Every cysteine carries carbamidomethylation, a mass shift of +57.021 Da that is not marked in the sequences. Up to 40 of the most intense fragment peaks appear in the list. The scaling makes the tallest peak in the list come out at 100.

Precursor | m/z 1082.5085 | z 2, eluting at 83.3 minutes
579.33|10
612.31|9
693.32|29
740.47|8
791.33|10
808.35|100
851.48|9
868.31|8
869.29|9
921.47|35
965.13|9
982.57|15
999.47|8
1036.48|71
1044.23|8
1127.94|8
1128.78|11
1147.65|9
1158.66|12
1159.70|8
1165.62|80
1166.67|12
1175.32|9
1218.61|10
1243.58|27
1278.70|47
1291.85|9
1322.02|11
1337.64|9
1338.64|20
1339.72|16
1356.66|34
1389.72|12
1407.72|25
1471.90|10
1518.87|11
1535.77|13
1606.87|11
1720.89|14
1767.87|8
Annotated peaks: y5+ at 579.33 | b6-NH3+ at 612.31 | y6+ at 693.32 | b7-NH3+ at 740.47 | y7-NH3+ at 791.33 | y7+ at 808.35 | b8-H2O+ at 868.31 | b8-NH3+ at 869.29 | y8+ at 921.47 | b9+ at 999.47 | y9+ at 1036.48 | y10-H2O+ at 1147.65 | y10+ at 1165.62 | y10+ isotope at 1166.67 | b11+ at 1243.58 | y11+ at 1278.70 | b12-H2O+ at 1338.64 | b12-H2O+ isotope at 1339.72 | b12+ at 1356.66 | y12-H2O+ at 1389.72 | y12+ at 1407.72 | y13+ at 1535.77 | y14+ at 1606.87 | y15+ at 1720.89 | b16-H2O+ at 1767.87
Ranking:
* SNIENAQEIEDLN[Deamidated]NSLFGR - fairly confident, 95%
Precursor mass error: -2.6 ppm; Cleavages seen: 11 of 18; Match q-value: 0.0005; Source protein: LemA family protein (mhp347, Q600V7); Organism: Mesomycoplasma hyopneumoniae; Stretches of unproven order: S1-E4, S15-R19

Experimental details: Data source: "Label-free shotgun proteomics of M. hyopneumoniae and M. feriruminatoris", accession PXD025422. Species in the dataset: Mesomycoplasma hyopneumoniae 232 and Mycoplasma feriruminatoris. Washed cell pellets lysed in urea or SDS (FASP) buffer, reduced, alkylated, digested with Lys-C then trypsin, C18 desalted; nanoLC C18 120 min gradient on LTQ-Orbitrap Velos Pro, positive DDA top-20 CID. Conditions of this sample: strain: 232; material: cells; medium: Hayflick medium without glucose with 0.5% sodium pyruvate; time: 48 h growth. For digestion, trypsin was used. MS2 spectra: CID, acquired on LTQ Orbitrap Velos. Fragments were measured at unit resolution, so match them within 0.5 m/z.